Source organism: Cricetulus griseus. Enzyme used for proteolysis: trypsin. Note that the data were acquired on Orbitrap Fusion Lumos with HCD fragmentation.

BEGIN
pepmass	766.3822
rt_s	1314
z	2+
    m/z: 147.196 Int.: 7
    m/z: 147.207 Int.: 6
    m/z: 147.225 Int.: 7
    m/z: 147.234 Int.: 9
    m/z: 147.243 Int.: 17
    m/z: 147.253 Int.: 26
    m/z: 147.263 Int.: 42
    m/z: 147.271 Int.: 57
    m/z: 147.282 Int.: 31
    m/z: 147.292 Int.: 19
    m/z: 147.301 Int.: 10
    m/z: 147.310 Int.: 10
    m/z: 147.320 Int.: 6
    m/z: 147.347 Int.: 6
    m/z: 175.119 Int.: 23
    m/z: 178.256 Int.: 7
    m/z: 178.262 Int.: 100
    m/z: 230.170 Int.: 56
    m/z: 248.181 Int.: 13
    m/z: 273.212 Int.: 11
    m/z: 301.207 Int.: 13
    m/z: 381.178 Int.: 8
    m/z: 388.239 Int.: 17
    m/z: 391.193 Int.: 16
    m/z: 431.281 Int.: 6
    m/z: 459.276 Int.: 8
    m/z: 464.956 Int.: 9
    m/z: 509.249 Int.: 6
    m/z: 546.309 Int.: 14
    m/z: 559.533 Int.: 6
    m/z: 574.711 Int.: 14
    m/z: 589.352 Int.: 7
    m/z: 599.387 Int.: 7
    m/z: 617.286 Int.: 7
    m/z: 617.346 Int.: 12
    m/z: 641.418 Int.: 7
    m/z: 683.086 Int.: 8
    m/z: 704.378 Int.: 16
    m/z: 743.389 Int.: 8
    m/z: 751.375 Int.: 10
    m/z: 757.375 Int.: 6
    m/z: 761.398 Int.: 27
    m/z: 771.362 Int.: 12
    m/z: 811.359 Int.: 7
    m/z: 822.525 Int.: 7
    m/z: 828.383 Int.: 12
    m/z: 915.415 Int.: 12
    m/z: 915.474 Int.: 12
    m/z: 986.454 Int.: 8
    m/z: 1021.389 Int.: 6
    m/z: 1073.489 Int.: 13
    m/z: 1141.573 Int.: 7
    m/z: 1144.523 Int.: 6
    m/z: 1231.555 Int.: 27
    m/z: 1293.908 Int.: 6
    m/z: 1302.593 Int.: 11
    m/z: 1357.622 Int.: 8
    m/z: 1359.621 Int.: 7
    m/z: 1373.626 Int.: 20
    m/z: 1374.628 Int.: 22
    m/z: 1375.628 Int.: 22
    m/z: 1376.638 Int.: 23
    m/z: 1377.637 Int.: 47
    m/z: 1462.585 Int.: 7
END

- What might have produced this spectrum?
  [TMT6plex]-ASASASGPGPESER
Chance of being right: 99%

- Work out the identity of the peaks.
  y1 = 175.12; tag ion = 230.17; a1 = 273.21; b1 = 301.21; internal-PGPE = 381.18; b2 = 388.24; y3 = 391.19; a3 = 431.28; b3 = 459.28; b4 = 546.31; a5 = 589.35; y5 = 617.29; b5 = 617.35; b6 = 704.38; b7-18 = 743.39; parent-18^2 = 757.38; b7 = 761.40; y7 = 771.36; y8-17 = 811.36; y8 = 828.38; y9 = 915.42; b9 = 915.47; y10 = 986.45; y11 = 1073.49; b11 = 1141.57; y12 = 1144.52; y13 = 1231.56

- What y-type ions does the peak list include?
  y1, y3, y5, y7, y8, y9, y10, y11, y12 and y13.